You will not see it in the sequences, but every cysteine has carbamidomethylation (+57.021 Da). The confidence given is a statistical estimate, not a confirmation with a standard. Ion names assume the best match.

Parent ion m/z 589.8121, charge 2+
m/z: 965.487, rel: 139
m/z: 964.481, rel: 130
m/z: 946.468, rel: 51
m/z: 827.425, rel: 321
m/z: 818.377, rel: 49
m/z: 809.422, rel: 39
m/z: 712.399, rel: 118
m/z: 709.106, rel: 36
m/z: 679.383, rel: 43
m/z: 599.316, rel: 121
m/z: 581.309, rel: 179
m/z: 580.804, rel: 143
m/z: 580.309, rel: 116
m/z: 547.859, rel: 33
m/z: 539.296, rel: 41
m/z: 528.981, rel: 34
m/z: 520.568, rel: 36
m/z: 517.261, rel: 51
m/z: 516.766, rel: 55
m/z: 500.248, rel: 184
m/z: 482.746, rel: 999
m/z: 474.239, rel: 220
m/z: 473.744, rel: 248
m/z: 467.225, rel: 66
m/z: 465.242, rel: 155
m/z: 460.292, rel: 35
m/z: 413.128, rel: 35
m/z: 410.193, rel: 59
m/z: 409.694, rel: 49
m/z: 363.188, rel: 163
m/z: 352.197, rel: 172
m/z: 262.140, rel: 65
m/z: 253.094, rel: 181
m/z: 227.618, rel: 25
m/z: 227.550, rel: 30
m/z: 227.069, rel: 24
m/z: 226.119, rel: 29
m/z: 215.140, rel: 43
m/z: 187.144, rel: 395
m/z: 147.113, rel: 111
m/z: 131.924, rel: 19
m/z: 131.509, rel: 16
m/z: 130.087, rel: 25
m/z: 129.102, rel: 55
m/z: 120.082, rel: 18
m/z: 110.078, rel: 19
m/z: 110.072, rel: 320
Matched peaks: 110.072 = immonium H | 129.102 = y1-18 | 130.087 = y1-17 | 147.113 = y1 | 187.144 = a2 | 215.140 = b2 | 253.094 = internal HD | 262.140 = y2 | 352.197 = b3 | 363.188 = y3 | 467.225 = b4 | 473.744 = y8-18^2 | 474.239 = y8-17^2 | 482.746 = y8^2 | 500.248 = y4 | 516.766 = b9^2 | 539.296 = y9^2 | 580.309 = b5 | 580.804 = prec-18^2 | 581.309 = prec-18^2+i | 599.316 = y5 | 679.383 = b6 | 712.399 = y6 | 809.422 = y7-18 | 827.425 = y7 | 946.468 = y8-18 | 964.481 = y8 | 965.487 = y8+i
Matches:
- TLHDIVHTDK, almost certain, 99%
Modifications: none
Elemental formula: C51H83N15O17
Theoretical neutral mass: 1177.6091 Da
Precursor mass error: +0.4 ppm
Matched intensity: 86%
Backbone bonds with an ion: 9 of 9
Protein: Cyclin-dependent kinase 17 (CDK17, Q00537)
Residues: 252-261
Organism: Homo sapiens

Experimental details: The biological material was derived from Homo sapiens. The data were collected using HCD fragmentation.